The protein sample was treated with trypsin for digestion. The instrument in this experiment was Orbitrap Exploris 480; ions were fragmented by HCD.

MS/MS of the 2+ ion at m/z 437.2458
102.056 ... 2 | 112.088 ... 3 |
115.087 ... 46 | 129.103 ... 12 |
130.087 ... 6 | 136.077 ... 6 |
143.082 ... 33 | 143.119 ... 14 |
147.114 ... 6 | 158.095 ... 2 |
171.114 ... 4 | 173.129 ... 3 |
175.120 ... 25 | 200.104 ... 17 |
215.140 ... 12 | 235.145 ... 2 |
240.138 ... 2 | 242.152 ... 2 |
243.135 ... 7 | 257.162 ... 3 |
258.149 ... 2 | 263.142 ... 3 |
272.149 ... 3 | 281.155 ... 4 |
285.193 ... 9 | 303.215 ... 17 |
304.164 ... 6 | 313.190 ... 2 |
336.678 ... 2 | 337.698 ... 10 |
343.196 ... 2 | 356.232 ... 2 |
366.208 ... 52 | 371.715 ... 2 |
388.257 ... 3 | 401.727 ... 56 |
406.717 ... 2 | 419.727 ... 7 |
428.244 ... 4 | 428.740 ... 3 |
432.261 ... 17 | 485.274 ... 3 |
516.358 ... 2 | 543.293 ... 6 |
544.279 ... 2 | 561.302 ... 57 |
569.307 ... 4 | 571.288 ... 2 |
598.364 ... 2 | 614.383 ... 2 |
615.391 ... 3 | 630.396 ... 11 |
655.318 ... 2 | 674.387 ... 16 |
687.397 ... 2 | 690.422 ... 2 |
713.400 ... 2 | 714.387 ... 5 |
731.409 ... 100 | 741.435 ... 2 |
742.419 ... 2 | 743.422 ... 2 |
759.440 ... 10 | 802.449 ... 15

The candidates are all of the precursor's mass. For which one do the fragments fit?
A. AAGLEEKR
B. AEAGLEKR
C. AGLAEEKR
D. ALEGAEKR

Answer: A

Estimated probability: 0.99
Fragment assignments: y1+ = 175.120, y2+ = 303.215, y3+ = 432.261, y4+ = 561.302, y4++ = 281.155, y5+ = 674.387, y5++ = 337.698, y6+ = 731.409, y6++ = 366.208, y7+ = 802.449, y7++ = 401.727, b2+ = 143.082, b3+ = 200.104, b4+ = 313.190, y1-NH3+ = 158.095, y4-H2O+ = 543.293, y4-NH3+ = 544.279, y4-H2O++ = 272.149, y6-H2O+ = 713.400, y6-NH3+ = 714.387, a2+ = 115.087, a4+ = 285.193, p-H2O++ = 428.244, internal-GL-CO = 143.119, internal-GL = 171.114, internal-LE-CO = 215.140, internal-EK-H2O = 240.138, internal-AGL = 242.152, internal-LE = 243.135, internal-EK = 258.149, Imm-E = 102.056, Imm-R-NH3 = 112.088